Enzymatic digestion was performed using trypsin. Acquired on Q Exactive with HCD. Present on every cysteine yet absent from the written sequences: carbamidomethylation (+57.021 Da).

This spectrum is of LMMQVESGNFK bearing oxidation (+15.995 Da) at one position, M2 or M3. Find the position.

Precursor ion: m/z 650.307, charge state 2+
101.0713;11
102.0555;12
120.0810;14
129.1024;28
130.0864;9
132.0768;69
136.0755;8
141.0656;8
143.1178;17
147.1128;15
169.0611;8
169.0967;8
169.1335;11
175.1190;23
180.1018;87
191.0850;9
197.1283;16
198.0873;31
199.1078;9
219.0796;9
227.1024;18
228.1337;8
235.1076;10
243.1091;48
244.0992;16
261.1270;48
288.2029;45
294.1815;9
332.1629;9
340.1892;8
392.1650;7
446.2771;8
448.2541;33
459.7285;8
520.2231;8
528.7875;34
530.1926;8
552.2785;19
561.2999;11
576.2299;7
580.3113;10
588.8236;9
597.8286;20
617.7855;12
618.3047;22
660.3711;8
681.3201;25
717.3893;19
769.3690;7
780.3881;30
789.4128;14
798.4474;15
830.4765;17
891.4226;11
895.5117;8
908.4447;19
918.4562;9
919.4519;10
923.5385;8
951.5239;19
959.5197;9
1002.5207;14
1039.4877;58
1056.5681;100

Compatible with b2 at 261.1270 and y9 at 1039.4877: M2. Not compatible: M3. The modification resides on M2; written in full, LM[Oxidation]MQVESGNFK.

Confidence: firm
Ion assignments: 101.0713 [imm. Q]; 102.0555 [imm. E]; 120.0810 [imm. F]; 129.1024 [y1-H2O]; 130.0864 [y1-NH3]; 147.1128 [y1]; 197.1283 [b2-CH4SO]; 261.1270 [b2]; 294.1815 [y2]; 392.1650 [b3]; 520.2231 [b4]; 552.2785 [y5]; 618.3047 [p-CH4SO 2+]; 681.3201 [y6]; 780.3881 [y7]; 891.4226 [y8-NH3]; 908.4447 [y8]; 1039.4877 [y9]